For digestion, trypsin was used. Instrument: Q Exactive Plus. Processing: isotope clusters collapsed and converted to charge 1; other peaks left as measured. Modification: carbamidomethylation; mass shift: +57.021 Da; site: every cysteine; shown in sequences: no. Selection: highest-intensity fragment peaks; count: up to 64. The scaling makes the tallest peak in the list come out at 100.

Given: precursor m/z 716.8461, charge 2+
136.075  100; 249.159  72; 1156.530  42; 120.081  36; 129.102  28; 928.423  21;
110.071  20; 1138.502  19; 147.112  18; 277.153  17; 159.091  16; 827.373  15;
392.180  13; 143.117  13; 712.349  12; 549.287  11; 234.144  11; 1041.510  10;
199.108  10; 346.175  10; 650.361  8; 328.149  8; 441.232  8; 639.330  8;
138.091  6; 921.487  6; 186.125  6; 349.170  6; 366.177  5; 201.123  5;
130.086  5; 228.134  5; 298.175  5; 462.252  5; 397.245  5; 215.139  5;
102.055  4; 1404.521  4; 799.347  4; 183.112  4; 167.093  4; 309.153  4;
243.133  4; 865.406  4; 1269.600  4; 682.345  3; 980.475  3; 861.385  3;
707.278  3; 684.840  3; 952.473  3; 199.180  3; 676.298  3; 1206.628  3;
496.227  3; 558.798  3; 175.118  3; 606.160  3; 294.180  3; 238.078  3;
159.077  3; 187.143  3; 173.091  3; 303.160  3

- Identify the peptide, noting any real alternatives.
  YLS[+27.9949]LTDYSLDSK
Confidence: 90%

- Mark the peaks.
  m/z 129.102: y1-H2O
m/z 130.086: y1-NH3
m/z 136.075: Y immonium
m/z 147.112: y1
m/z 183.112: int SL-H2O
m/z 187.143: int LT-CO
m/z 201.123: int SL
m/z 215.139: int LT
m/z 234.144: y2
m/z 249.159: a2
m/z 277.153: b2
m/z 349.170: y3
m/z 392.180: b3
m/z 462.252: y4
m/z 549.287: y5
m/z 712.349: y6
m/z 827.373: y7
m/z 928.423: y8
m/z 1041.510: y9
m/z 1156.530: y10
m/z 1269.600: y11

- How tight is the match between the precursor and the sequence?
  theoretical_mz=716.8457; error=+0.5 ppm.

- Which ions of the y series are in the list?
  y1, y2, y3, y4, y5, y6, y7, y8, y9, y10 and y11.

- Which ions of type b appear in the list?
  b2 and b3.